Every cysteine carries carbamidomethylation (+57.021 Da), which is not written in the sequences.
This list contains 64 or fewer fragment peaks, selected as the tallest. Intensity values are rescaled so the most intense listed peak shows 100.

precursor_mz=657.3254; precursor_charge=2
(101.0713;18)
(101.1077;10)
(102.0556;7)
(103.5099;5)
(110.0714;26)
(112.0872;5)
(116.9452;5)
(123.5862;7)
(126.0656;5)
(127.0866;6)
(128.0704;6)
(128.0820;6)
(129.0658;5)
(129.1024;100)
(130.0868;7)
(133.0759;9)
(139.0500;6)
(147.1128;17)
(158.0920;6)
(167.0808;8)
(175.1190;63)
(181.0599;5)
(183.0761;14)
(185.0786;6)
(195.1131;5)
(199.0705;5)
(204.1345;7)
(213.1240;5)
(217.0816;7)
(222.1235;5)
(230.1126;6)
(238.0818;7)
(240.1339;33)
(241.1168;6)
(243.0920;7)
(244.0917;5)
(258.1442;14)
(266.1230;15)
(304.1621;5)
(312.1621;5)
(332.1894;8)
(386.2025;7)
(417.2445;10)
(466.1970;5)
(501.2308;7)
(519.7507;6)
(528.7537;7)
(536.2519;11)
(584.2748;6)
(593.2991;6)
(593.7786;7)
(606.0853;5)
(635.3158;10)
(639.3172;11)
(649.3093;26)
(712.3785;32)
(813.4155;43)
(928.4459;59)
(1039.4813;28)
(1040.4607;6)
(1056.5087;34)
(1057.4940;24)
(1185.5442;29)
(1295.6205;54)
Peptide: KEQDTSAHLER (confidence 99%)
Molecular formula: C53H88N18O21; Monoisotopic mass: 1312.6371 Da; Share of listed intensity explained: 51%; Backbone bonds with an ion: 8 of 10; Observed mass: 1312.636 Da; Order not fixed by the main ion series: S6-H8
Peaks accounted for: 101.0713 (imm(Q)) | 101.1077 (a_1) | 102.0556 (imm(E)) | 110.0714 (imm(H)) | 112.0872 (imm(R-NH3)) | 158.0920 (y_1-NH3) | 175.1190 (y_1) | 199.0705 (int DT-H2O) | 217.0816 (int DT) | 240.1339 (b_2-H2O) | 241.1168 (b_2-NH3) | 244.0917 (int QD) | 258.1442 (b_2) | 304.1621 (y_2) | 386.2025 (b_3) | 417.2445 (y_3) | 501.2308 (b_4) | 519.7507 (y_9-H2O++) | 528.7537 (y_9++) | 584.2748 (b_5-H2O) | 712.3785 (y_6) | 813.4155 (y_7) | 928.4459 (y_8) | 1039.4813 (y_9-NH3) | 1056.5087 (y_9) | 1185.5442 (y_10)

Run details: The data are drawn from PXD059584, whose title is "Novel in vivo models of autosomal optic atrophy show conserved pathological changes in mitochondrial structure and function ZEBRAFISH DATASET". The sample originates from Danio rerio. The sample: material: larval heads. Digestion enzyme: trypsin. MS used: Q Exactive. The peak lists were processed by MaxQuant, which moves fragments of known charge to their 1+ m/z.